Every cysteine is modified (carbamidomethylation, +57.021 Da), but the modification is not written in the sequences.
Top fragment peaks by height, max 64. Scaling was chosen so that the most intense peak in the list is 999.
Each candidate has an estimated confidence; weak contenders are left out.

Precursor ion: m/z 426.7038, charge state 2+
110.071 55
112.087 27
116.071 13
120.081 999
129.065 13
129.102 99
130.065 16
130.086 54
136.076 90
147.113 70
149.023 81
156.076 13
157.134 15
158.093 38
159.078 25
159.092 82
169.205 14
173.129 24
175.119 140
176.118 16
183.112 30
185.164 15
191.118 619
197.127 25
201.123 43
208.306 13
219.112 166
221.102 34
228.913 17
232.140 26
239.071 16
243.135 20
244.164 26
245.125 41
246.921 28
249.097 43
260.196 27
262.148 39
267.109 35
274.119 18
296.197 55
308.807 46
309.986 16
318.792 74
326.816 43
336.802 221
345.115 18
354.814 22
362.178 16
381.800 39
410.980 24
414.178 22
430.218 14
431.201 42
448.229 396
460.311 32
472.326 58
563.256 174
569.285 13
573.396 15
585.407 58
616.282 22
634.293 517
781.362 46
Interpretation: AFADWSR
Estimated confidence: 99%
Next best: none
Mods: none | Matched intensity: 66% | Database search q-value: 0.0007 | Observed mass: 851.393 Da
What each peak is:
110.071 55 n/a
112.087 27 R-NH3 immonium
116.071 13 n/a
120.081 999 F immonium
129.065 13 n/a
129.102 99 n/a
130.065 16 n/a
130.086 54 n/a
136.076 90 n/a
147.113 70 n/a
149.023 81 n/a
156.076 13 n/a
157.134 15 n/a
158.093 38 y1-NH3
159.078 25 n/a
159.092 82 W immonium
169.205 14 n/a
173.129 24 n/a
175.119 140 y1
176.118 16 n/a
183.112 30 n/a
185.164 15 n/a
191.118 619 a2
197.127 25 n/a
201.123 43 n/a
208.306 13 n/a
219.112 166 b2
221.102 34 n/a
228.913 17 n/a
232.140 26 n/a
239.071 16 n/a
243.135 20 n/a
244.164 26 n/a
245.125 41 y2-NH3
246.921 28 n/a
249.097 43 n/a
260.196 27 n/a
262.148 39 y2
267.109 35 n/a
274.119 18 int. WS
296.197 55 n/a
308.807 46 n/a
309.986 16 n/a
318.792 74 n/a
326.816 43 n/a
336.802 221 n/a
345.115 18 n/a
354.814 22 n/a
362.178 16 n/a
381.800 39 n/a
410.980 24 n/a
414.178 22 n/a
430.218 14 y3-H2O
431.201 42 y3-NH3
448.229 396 y3
460.311 32 n/a
472.326 58 n/a
563.256 174 y4
569.285 13 n/a
573.396 15 n/a
585.407 58 n/a
616.282 22 y5-H2O
634.293 517 y5
781.362 46 y6

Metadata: The enzyme used for digestion was trypsin. Instrument and fragmentation method: Q Exactive, HCD.